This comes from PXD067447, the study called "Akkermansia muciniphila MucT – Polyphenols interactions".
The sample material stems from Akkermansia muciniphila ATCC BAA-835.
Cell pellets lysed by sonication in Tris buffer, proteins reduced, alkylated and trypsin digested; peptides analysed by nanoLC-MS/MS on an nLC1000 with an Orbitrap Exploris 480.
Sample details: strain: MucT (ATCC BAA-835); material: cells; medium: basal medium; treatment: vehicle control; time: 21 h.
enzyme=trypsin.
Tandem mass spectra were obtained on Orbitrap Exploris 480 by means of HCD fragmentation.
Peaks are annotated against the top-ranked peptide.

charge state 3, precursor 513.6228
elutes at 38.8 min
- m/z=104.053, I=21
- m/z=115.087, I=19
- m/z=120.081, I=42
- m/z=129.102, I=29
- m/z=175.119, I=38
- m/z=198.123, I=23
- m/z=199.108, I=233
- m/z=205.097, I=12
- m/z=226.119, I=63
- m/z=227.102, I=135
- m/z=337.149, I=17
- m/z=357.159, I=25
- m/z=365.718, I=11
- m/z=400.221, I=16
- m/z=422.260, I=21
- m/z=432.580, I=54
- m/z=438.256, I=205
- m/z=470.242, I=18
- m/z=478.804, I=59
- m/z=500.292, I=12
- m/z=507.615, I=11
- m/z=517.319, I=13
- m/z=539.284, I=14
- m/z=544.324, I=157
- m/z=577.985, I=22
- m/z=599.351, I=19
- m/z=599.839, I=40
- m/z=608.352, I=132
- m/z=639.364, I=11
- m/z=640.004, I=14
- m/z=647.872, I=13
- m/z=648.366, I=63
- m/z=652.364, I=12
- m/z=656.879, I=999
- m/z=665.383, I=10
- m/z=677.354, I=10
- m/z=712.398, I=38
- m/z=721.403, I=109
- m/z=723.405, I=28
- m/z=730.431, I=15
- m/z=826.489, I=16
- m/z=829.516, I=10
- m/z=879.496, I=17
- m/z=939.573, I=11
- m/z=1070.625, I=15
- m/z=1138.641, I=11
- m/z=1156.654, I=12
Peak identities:
104.053 imm M
175.119 y1
198.123 internal PQ-CO
199.108 a2
226.119 internal PQ
227.102 b2
357.159 internal PQM
365.718 y6^2+
400.221 internal NVVS
422.260 y7^2+
438.256 y11^3+
470.242 internal PQML
478.804 y8^2+
500.292 y4-NH3
507.615 parent-H2O^3+
517.319 y4
544.324 y9^2+
599.839 y10-NH3^2+
608.352 y10^2+
647.872 y11-H2O^2+
648.366 y11-NH3^2+
656.879 y11^2+
712.398 y12-H2O^2+
721.403 y12^2+
730.431 y6
826.489 y7-NH3
939.573 y8-NH3
Proposed sequence: PEPQMLINVVSRR [confident, 99%]
Modified residues: none | Precursor error: +4.3 ppm | Intensity explained: 87% | Backbone bonds with an ion: 9 of 12 | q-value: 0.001 | Source protein: DNA-directed RNA polymerase, omega subunit (Amuc_1577, B2ULL0) | Protein's organism: Akkermansia muciniphila